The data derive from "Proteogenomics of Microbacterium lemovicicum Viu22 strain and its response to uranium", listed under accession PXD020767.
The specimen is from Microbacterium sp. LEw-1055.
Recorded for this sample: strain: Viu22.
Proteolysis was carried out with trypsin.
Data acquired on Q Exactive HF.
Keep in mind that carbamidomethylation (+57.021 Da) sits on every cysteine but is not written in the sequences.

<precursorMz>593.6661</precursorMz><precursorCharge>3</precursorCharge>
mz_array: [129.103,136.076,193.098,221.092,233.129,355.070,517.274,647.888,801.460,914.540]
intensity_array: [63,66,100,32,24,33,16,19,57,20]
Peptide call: GYVPYATILGVKPGSTR
Match probability: 90%
Also possible: n/a
Molecular formula: C82H131N21O23
Calculated mass: 1777.9727 Da
Precursor mass error: +2.1 ppm
Share of listed intensity explained: 68%
Bonds covered: 4 of 16
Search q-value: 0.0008
Measured neutral mass: 1777.976 Da
Residues the ladder does not order: G1-Y2, V3-I8, G10-K12, P13-R17
Peak labels: Y immonium = 136.076; a2 = 193.098; b2 = 221.092; y5 = 517.274; y8 = 801.460; y9 = 914.540